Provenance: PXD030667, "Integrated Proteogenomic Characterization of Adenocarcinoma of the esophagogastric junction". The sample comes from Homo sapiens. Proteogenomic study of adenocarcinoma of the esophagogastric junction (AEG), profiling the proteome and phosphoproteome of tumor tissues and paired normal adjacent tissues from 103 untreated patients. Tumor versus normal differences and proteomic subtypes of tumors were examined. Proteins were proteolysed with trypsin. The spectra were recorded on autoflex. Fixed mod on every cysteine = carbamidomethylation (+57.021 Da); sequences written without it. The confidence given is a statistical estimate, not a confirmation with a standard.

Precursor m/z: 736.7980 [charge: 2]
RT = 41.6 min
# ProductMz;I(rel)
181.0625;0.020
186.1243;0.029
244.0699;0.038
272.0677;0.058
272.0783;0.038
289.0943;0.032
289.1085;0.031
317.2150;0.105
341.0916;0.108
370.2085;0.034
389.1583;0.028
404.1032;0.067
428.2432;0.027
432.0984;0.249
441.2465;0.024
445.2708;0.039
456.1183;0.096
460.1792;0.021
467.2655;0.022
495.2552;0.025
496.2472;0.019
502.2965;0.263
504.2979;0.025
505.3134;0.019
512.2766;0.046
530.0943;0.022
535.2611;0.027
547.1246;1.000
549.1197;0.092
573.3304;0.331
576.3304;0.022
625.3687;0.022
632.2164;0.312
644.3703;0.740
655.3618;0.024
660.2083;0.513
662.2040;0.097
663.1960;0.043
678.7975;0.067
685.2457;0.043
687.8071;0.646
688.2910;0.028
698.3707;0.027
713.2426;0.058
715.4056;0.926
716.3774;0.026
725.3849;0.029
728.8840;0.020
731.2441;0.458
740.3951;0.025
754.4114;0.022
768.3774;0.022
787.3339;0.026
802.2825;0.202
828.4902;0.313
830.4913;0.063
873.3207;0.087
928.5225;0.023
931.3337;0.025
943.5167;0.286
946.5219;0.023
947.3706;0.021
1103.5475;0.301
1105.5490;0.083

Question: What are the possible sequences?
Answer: [Acetyl]-S[Phospho]CCDLAAAGQLGK
Match confidence: 0.99
Other candidates: none in contention

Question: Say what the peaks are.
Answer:
186.1243	y2-H2O
272.0677	b2-H3PO4
317.2150	y3
370.2085	internal AGQL
432.0984	b3-H3PO4
445.2708	y4
502.2965	y5
547.1246	b4-H3PO4
573.3304	y6
644.3703	y7
660.2083	b5-H3PO4
687.8071	prec-H3PO4++
715.4056	y8
731.2441	b6-H3PO4
802.2825	b7-H3PO4
828.4902	y9
873.3207	b8-H3PO4
943.5167	y10
1103.5475	y11

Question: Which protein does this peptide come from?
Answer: Neurochondrin (NCDN, Q9UBB6), residues 2 to 14.